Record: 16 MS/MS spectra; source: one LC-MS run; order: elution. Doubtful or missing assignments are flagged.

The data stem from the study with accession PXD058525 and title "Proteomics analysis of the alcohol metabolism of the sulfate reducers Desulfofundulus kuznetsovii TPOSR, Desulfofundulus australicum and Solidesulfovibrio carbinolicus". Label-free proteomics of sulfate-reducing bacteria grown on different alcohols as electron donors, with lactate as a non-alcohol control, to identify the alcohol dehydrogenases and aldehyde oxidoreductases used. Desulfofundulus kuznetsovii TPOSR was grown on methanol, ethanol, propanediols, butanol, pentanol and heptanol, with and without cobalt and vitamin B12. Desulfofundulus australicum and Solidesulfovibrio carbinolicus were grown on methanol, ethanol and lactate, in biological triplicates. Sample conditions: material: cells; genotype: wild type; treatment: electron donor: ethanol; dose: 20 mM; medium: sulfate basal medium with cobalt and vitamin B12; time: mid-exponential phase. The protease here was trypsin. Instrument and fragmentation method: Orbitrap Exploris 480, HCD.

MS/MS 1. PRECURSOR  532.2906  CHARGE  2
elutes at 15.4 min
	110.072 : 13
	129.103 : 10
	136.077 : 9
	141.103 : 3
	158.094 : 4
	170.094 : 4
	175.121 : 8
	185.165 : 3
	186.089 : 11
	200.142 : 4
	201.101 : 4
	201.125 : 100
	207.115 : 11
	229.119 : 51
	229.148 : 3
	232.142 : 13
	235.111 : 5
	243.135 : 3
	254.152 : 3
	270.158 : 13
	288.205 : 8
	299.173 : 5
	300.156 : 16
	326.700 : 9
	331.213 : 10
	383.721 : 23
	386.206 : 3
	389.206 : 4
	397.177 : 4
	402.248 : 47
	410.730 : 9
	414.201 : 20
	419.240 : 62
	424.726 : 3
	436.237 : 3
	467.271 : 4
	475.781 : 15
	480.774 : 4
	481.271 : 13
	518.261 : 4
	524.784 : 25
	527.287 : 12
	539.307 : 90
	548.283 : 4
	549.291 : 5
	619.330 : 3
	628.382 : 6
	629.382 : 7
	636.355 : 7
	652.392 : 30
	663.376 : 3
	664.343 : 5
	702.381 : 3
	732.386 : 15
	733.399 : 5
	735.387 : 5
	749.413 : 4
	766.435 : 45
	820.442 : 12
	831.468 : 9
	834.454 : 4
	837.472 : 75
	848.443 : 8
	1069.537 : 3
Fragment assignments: Y immonium = 136.077 | y(1)-NH3 = 158.094 | y(1) = 175.121 | y(2) = 232.142 | y(3) = 331.213 | b(8)-H2O++ = 436.237 | b(4) = 548.283 | b(5) = 619.330 | y(6) = 629.382
Best candidate: RYDLANVGR
How sure: 0.75

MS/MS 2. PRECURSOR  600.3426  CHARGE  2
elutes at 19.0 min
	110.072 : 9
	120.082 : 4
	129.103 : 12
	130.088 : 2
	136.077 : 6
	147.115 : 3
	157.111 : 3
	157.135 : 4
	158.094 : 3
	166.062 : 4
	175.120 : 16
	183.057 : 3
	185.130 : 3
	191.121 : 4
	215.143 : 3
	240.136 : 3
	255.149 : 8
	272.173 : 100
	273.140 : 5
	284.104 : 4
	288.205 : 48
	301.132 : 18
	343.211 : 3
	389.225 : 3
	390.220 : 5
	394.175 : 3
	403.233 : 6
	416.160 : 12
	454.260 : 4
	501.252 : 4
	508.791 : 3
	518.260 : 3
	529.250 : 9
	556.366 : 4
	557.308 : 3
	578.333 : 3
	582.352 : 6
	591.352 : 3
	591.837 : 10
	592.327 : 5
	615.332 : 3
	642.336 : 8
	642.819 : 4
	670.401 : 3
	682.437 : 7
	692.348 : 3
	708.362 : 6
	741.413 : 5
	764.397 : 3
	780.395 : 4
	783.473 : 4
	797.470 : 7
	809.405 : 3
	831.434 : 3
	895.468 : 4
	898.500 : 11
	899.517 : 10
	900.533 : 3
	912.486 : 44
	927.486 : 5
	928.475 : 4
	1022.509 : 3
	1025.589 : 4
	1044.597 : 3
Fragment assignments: y(1)-H2O = 157.111 | y(1)-NH3 = 158.094 | y(1) = 175.120 | y(2) = 288.205 | y(3) = 403.233 | y(4) = 518.260 | prec-NH3++ = 591.837 | b(6) = 682.437 | y(7) = 831.434 | b(8)-NH3 = 895.468 | b(8) = 912.486
Best candidate: RLVVVDDDLR
How sure: 0.75

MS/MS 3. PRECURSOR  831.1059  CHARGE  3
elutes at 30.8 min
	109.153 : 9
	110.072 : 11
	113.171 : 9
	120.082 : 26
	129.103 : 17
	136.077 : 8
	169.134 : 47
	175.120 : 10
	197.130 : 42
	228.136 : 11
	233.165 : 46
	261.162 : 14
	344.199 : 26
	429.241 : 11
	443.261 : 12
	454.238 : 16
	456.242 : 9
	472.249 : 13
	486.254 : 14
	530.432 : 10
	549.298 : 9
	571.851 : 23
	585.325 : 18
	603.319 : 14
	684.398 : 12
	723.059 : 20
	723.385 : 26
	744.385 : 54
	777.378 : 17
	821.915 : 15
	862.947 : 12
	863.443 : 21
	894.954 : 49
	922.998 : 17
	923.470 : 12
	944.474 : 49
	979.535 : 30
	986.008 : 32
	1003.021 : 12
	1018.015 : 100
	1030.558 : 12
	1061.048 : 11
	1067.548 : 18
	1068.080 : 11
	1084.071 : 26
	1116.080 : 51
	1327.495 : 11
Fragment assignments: H immonium = 110.072 | F immonium = 120.082 | y(1) = 175.120 | a(2) = 233.165 | b(2) = 261.162 | int PVF = 344.199 | y(20)+++ = 744.385 | y(16)-CH4SO++ = 862.947 | y(16)-CH4SO++ 13C = 863.443 | y(16)++ = 894.954 | y(17)++ = 944.474 | y(18)++ = 1018.015 | y(19)++ = 1067.548 | y(20)-CH4SO++ = 1084.071 | y(20)++ = 1116.080
Best candidate: FIPVFVSENM[Oxidation]VGHKLGEFAPTR
How sure: 0.90
Elemental formula: C115H175N29O31S; Calculated monoisotopic mass: 2490.2730 Da; Precursor error: +9.2 ppm; From protein: Small ribosomal subunit protein uS19 (rpsS, A0A4P6I3I0); Stretches of unproven order: F1-I2, S7-T21

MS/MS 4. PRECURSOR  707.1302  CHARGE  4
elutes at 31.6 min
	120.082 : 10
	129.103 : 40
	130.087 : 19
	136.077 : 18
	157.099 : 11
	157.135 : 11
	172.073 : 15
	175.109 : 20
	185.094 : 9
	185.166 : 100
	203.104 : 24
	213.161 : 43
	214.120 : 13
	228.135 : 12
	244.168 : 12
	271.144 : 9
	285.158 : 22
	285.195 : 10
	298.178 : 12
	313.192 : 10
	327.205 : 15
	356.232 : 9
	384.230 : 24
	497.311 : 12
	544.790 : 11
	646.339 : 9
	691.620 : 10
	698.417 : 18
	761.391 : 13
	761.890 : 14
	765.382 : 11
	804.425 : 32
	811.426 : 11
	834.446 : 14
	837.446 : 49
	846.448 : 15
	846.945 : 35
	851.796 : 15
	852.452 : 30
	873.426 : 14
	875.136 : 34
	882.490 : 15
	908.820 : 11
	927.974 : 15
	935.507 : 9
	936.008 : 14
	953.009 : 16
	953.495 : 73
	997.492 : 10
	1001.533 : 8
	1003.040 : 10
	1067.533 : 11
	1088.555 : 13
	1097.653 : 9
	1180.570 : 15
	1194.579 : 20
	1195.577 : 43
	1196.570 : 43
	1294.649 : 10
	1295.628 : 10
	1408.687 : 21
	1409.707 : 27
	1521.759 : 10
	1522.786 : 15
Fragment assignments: Y immonium = 136.077 | a(2) = 175.109 | b(2)-H2O = 185.094 | b(2) = 203.104 | b(3)-H2O = 298.178 | y(13)++ = 765.382 | y(21)+++ = 804.425 | y(22)+++ = 837.446 | y(7) = 873.426 | y(23)+++ = 875.136 | y(24)+++ = 908.820 | y(16)++ = 927.974 | y(8) = 1001.533 | y(9) = 1088.555
Best candidate: TTIVATRVEPDLAEQLSKYDVSYAR
How sure: 0.85
Elemental formula: C124H201N33O42; Calculated monoisotopic mass: 2824.4607 Da; Precursor error: +11.0 ppm; From protein: ATP-dependent zinc metalloprotease FtsH (ftsH, A0A4P6HJ08); Stretches of unproven order: A5-E9, P10-L12, A13-L16, Y19-R25

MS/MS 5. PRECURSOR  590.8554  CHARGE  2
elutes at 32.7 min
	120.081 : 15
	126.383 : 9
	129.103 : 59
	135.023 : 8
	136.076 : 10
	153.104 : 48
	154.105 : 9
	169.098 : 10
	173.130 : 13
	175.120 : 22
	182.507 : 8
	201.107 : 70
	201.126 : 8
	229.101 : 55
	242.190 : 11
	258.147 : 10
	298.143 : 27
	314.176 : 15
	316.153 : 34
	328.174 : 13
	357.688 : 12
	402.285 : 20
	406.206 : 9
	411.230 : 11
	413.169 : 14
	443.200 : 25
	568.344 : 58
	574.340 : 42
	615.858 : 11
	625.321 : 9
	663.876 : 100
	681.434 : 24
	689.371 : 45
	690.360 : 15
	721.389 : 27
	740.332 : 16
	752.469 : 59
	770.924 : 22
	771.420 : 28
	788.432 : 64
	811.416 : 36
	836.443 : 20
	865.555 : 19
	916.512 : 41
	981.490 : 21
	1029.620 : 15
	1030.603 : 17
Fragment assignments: y(1)-H2O = 129.103 | b(3)-H2O = 298.143 | b(3) = 316.153 | b(4)-H2O = 411.230 | y(6) = 568.344 | y(7) = 681.434 | y(8) = 752.469 | y(9) = 865.555
Best candidate: SDLLALPGIGPK
How sure: 0.90
Elemental formula: C54H93N13O16; Calculated monoisotopic mass: 1179.6863 Da; Precursor error: +8.4 ppm; From protein: UvrABC system protein C (uvrC, A0A4P6HKA3); Stretches of unproven order: S1-L3, P7-K12

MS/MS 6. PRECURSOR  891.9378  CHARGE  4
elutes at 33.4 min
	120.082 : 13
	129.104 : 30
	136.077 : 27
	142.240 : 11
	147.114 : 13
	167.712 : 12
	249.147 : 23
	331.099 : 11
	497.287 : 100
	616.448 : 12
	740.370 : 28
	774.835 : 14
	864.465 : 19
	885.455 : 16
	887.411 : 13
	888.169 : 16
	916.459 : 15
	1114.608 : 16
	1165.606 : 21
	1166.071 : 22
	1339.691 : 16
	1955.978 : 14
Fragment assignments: F immonium = 120.082 | Y immonium = 136.077 | y(5)++ = 249.147 | y(5) = 497.287 | y(7) = 740.370 | b(13)++ = 774.835 | y(8) = 887.411 | b(21)++ = 1165.606 | b(24)++ = 1339.691
Best candidate: EGNDLYHEFKEADILGKASLVYGQM[Oxidation]NEPPGAR
How sure: 0.60

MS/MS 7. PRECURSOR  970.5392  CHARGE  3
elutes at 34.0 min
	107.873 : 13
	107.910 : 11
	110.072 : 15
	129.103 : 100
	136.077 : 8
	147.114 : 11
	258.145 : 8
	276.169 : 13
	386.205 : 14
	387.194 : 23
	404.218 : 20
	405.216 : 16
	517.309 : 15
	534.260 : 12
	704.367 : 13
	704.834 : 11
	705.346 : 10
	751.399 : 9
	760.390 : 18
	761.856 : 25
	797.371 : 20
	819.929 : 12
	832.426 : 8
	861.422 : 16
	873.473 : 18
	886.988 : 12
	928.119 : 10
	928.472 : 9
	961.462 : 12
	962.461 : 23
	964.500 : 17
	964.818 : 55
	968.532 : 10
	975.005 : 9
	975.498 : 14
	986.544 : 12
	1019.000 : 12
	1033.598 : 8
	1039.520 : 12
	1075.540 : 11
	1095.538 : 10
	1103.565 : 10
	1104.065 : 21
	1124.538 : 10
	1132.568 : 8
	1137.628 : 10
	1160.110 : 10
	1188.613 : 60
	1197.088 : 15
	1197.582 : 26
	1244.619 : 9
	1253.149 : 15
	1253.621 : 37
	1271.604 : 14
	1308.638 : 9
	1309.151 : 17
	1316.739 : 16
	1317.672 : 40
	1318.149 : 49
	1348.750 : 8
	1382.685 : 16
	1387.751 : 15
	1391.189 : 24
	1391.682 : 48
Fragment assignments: y(1)-H2O = 129.103 | Y immonium = 136.077 | y(1) = 147.114 | y(10)++ = 517.309 | y(17)++ = 886.988 | y(18)++ = 968.532 | y(10) = 1033.598 | b(10) = 1137.628 | b(22)-NH3++ = 1188.613 | y(13) = 1348.750
Best candidate: VKYLAQGTLYPDVIESVSFKGPSAVIK
How sure: 0.60
Another precursor seems to contribute: KFEEGLQEYFHNAKSDILNEIQEK (3+), giving b(2) = 276.169 | y(3) = 404.218 | b(3) = 405.216 | b(4) = 534.260 | b(6) = 704.367 | y(6) = 760.390 | b(7) = 832.426 | y(7) = 873.473 | b(8) = 961.462 | b(10) = 1271.604 | y(12) = 1387.751

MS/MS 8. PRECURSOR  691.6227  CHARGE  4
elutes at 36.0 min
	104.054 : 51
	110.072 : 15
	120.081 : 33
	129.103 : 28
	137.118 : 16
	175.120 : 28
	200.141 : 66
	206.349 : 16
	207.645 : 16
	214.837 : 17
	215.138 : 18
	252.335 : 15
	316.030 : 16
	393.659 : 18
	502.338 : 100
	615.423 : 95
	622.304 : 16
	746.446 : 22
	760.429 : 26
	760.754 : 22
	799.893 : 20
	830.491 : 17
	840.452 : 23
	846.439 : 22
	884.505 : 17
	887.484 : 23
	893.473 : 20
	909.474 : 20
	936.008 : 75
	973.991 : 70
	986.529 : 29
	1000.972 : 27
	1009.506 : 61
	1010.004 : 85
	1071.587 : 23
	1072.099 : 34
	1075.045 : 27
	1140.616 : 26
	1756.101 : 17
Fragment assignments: M immonium = 104.054 | H immonium = 110.072 | y(1) = 175.120 | a(2) = 200.141 | int LT = 215.138 | y(4) = 502.338 | y(5) = 615.423 | b(5) = 622.304 | y(20)+++ = 760.429 | y(15)++ = 887.484 | b(16)++ = 909.474 | y(16)++ = 936.008 | b(17)++ = 973.991 | y(17)++ = 986.529 | b(18)++ = 1009.506 | b(18)++ 13C = 1010.004 | y(19)++ = 1071.587 | b(19)++ = 1075.045
Best candidate: NIEQHGLTPDNIRLTDEAMLTIIR
How sure: 0.90
Elemental formula: C118H199N35O39S; Calculated monoisotopic mass: 2762.4385 Da; Precursor error: +8.4 ppm; From protein: Lon protease (lon, A0A4P6HRY7); Stretches of unproven order: N1-Q4, G6-L7, D10-D16, T21-I23

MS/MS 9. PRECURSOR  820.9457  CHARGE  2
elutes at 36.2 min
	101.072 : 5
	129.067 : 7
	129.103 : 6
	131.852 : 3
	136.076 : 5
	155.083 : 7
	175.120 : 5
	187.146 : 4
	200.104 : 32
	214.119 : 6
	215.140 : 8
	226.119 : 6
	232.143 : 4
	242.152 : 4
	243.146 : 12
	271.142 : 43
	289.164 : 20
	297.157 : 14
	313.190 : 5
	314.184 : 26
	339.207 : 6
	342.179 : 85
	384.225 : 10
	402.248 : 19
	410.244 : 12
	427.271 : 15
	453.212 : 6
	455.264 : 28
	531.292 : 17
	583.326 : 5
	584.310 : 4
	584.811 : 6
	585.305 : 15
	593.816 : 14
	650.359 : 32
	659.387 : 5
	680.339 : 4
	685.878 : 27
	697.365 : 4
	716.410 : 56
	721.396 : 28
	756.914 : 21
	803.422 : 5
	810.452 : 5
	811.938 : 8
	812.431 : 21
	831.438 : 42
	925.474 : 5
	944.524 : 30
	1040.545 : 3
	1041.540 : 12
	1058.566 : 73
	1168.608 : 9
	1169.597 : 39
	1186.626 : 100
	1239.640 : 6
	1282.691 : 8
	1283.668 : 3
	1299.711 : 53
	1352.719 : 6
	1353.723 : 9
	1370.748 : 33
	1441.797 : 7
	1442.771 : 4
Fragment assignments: nothing assigned
Best candidate: no peptide assigned

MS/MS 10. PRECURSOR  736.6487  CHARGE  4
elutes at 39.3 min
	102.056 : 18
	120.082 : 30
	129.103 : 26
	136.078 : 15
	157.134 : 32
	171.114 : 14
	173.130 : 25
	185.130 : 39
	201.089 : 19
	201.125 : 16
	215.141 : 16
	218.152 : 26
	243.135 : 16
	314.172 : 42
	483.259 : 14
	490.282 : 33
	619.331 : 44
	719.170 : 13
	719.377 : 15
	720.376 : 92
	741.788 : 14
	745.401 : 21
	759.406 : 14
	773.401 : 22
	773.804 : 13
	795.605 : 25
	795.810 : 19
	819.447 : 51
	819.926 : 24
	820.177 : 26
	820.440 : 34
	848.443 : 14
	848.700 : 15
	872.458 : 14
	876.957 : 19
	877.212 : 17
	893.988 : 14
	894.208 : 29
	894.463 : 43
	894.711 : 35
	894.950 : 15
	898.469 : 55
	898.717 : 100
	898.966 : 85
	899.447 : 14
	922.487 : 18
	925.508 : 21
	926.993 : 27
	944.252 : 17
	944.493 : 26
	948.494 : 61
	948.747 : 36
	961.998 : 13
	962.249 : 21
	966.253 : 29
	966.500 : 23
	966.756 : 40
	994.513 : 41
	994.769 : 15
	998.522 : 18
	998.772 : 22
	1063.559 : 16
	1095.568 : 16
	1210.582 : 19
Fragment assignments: E immonium = 102.056 | F immonium = 120.082 | a(2) = 171.114 | b(5) = 483.259 | y(4) = 490.282 | y(5) = 619.331 | y(6) = 720.376 | y(7) = 819.447 | y(8) = 948.494 | b(19)++ = 998.522 | y(9) = 1095.568 | y(10) = 1210.582
Best candidate: TPGNIVAIRPMKDGVIADFEVTEAMLR
How sure: 0.90
Elemental formula: C129H215N35O39S2; Calculated monoisotopic mass: 2942.5358 Da; Precursor error: +10.2 ppm; From protein: Cell shape-determining protein MreB (mreB, A0A4P6HS81); Stretches of unproven order: T1-I5, V6-A17, A24-R27

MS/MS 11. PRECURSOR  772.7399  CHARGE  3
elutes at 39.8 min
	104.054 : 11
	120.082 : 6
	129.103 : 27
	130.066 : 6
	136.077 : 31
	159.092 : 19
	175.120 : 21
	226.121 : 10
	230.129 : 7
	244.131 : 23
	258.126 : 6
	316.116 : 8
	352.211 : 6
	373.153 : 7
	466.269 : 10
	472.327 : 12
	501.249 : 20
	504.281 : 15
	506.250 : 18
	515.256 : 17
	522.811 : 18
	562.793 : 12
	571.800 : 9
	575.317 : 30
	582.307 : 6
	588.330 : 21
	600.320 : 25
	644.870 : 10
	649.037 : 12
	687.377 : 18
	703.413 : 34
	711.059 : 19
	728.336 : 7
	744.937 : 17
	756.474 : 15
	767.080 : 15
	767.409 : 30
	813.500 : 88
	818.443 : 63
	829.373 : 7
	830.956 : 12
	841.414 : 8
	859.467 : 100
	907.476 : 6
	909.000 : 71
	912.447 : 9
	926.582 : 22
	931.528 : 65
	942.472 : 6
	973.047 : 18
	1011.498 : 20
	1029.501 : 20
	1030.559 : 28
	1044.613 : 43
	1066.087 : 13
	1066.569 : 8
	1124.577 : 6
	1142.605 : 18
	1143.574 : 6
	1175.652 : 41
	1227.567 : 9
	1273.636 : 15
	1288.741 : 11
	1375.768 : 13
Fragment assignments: Y immonium = 136.077 | y(1) = 175.120 | y(4) = 472.327 | y(7) = 756.474 | y(8) = 813.500 | b(8) = 841.414 | b(9) = 912.447 | y(9) = 926.582 | b(12) = 1227.567
Best candidate: VADENQALAAEDYIGGNIALLR
How sure: 0.90
Elemental formula: C100H162N28O35; Calculated monoisotopic mass: 2315.1757 Da; Precursor error: +9.5 ppm; From protein: Tyrosine--tRNA ligase (tyrS, A0A4P6HU74); Stretches of unproven order: V1-L8, A10-D12, G16-I18, A19-L21
Another precursor seems to contribute: WADKVGGDISIMLLDKASLER (3+), giving b(2) = 258.126 | b(3) = 373.153 | b(4) = 501.249 | y(4) = 504.281 | y(5) = 575.317 | b(5) = 600.320 | y(6) = 703.413 | y(7) = 818.443 | y(8) = 931.528 | b(9) = 942.472 | b(10) = 1029.501 | y(9) = 1044.613 | y(10) = 1175.652 | b(12) = 1273.636 | y(11) = 1288.741 | y(12) = 1375.768

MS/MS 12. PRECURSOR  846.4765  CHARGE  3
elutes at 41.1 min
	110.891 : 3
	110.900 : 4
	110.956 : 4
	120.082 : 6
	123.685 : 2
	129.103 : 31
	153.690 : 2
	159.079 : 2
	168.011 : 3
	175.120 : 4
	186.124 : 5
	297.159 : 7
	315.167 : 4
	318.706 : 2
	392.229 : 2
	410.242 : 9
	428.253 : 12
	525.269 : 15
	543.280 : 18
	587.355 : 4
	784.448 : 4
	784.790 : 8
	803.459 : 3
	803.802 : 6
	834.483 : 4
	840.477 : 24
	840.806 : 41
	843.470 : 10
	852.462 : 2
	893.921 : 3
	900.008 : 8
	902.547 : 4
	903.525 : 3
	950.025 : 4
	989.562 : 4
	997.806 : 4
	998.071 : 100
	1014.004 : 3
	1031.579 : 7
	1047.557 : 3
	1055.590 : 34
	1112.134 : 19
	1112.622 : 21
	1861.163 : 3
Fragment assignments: a(2) = 159.079 | y(1) = 175.120 | int GK = 186.124 | b(3)-H2O = 297.159 | b(3) = 315.167 | b(4)-H2O = 410.242 | b(4) = 428.253 | b(5)-H2O = 525.269 | b(5) = 543.280 | y(5) = 587.355 | y(21)+++ = 784.448 | y(21)+++ 13C = 784.790 | y(22)+++ = 803.459 | b(8)-H2O = 834.483 | prec-H2O+++ = 840.477 | prec-NH3+++ = 840.806 | y(15)++ = 843.470 | y(16)++ = 900.008 | y(8) = 902.547 | y(18)-NH3++ = 989.562 | y(18)++ = 998.071 | y(9) = 1031.579 | y(19)++ = 1055.590 | y(20)++ = 1112.134
Best candidate: EGKLDPVIGRAQEIETTIEVLAR
How sure: 0.90
Elemental formula: C110H189N31O37; Calculated monoisotopic mass: 2536.3861 Da; Precursor error: +8.5 ppm; From protein: Clp protease ClpC (C3Y92_06035, A0A4P6HI48); Stretches of unproven order: P6-V7, G9-I14, T16-I18, E19-A22

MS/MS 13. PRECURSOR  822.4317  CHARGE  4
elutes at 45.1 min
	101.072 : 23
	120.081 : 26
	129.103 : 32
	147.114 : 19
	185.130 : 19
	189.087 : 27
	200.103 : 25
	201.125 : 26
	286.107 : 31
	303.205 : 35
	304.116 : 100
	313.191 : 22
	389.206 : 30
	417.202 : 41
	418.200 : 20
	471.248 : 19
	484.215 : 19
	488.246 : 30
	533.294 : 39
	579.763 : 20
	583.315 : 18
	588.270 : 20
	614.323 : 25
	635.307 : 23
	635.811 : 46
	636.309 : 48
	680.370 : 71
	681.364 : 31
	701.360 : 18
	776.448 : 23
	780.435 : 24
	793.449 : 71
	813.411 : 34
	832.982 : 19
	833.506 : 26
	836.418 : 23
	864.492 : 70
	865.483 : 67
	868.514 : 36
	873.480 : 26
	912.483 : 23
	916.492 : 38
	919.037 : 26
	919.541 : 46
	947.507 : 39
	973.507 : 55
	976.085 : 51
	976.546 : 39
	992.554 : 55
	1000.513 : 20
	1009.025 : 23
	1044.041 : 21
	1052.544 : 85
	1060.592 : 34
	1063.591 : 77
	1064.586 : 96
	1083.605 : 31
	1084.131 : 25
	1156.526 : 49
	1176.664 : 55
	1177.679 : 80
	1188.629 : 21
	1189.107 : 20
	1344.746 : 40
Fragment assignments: Q immonium = 101.072 | y(1)-H2O = 129.103 | y(1) = 147.114 | y(3) = 303.205 | int IAQ = 313.191 | b(4)-NH3 = 484.215 | b(11)-H2O++ = 583.315 | b(5) = 614.323 | b(7) = 813.411 | b(8) = 912.483 | y(18)++ = 916.492 | y(9) = 947.507 | y(19)++ = 973.507 | b(20)++ = 1000.513 | y(20)++ = 1009.025 | y(21)-NH3++ = 1044.041 | y(21)++ = 1052.544 | y(10) = 1060.592 | y(13) = 1344.746
Best candidate: DQKEIAQVGTISANSDATIGNIIAEAMNKVGK
How sure: 0.90
Elemental formula: C138H236N40O50S; Calculated monoisotopic mass: 3285.6875 Da; Precursor error: +3.1 ppm; From protein: Chaperonin GroEL (groL, A0A4V0YRB5); Stretches of unproven order: D1-I5, A6-Q7, G9-I11, S15-I19, N21-I22, A24-K29, V30-G31

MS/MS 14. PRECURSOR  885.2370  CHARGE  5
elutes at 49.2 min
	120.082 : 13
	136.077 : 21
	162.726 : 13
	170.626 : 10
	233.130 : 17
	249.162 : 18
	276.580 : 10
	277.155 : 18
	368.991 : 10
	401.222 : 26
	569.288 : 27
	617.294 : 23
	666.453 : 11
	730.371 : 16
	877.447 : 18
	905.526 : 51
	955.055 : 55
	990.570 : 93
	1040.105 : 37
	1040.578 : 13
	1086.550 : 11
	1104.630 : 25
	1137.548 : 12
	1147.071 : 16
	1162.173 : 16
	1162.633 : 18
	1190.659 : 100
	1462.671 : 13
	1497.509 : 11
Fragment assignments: F immonium = 120.082 | Y immonium = 136.077 | y(3) = 401.222 | y(9)++ = 569.288 | y(5) = 617.294 | y(6) = 730.371 | y(7) = 877.447 | y(9) = 1137.548
Best candidate: EGVITVEEAKGMETTLDVVEGMQFDRGYLSPYFITDPER
How sure: 0.60

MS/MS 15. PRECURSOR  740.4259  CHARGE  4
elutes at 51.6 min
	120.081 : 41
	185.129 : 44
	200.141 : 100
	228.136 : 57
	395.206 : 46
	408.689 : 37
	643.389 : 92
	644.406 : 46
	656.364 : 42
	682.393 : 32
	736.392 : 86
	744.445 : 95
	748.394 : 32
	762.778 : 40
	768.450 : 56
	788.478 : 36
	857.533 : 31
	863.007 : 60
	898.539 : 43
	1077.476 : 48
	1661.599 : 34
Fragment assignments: b(2) = 185.129 | y(7) = 643.389 | b(6) = 656.364 | b(7)-NH3 = 736.392 | y(8) = 744.445 | y(23)+++ = 768.450 | y(9) = 857.533 | y(17)++ = 863.007 | y(18)++ = 898.539
Best candidate: IALEQTPPELAADIVDRGIVLTGGGALLR
How sure: 0.90
Elemental formula: C131H224N36O41; Calculated monoisotopic mass: 2957.6550 Da; Precursor error: +6.6 ppm; From protein: Cell shape-determining protein MreB (mreB, A0A4P6HS81); Stretches of unproven order: I1-A2, L3-T6, P7-A11, D13-V20, G23-R29

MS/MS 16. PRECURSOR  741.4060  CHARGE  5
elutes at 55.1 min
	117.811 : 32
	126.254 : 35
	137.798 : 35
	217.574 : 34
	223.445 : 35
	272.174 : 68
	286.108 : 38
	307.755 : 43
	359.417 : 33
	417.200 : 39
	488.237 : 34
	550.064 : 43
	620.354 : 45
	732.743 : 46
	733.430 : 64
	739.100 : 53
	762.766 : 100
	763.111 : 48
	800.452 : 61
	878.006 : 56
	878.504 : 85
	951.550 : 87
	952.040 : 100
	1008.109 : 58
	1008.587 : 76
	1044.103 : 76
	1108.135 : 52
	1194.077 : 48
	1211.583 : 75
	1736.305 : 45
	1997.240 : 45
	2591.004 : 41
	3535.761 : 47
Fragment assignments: b(3)-H2O = 286.108 | b(4) = 417.200 | b(5) = 488.237 | y(17)++ = 878.006 | y(17)++ 13C = 878.504 | y(18)++ = 951.550
Best candidate: TSDIAGDGTTTATILAQAIFTEGVKLVAAGRNPMAIK
How sure: 0.60